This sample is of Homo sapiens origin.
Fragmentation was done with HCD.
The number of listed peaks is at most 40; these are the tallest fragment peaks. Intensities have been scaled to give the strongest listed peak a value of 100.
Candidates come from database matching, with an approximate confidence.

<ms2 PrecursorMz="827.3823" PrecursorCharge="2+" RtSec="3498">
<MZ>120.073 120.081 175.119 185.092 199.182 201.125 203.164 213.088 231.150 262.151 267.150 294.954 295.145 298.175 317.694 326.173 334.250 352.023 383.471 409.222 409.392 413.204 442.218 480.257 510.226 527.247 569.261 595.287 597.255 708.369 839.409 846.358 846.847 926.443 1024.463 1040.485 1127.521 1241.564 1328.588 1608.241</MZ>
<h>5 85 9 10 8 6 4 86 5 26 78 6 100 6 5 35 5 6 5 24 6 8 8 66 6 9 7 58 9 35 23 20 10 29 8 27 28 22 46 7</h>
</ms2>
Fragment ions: 120.081 (F immonium), 175.119 (y1), 185.092 (a2), 201.125 (int. IS), 213.088 (b2), 262.151 (y2), 298.175 (a3), 326.173 (b3), 409.222 (y3), 413.204 (b4), 480.257 (y4), 510.226 (b5-NH3), 527.247 (b5), 595.287 (y5), 597.255 (b6-NH3), 708.369 (y6), 839.409 (y7), 926.443 (y8), 1040.485 (y9), 1127.521 (y10), 1241.564 (y11), 1328.588 (y12)
Sequences that fit:
- PDISNSNSMIDAFSR, 99%
Modifications: none
Calculated monoisotopic mass: 1652.7464 Da
Precursor error: +2.2 ppm
Source protein: Calcium-activated chloride channel regulator 2 (CLCA2, Q9UQC9)
Species: Homo sapiens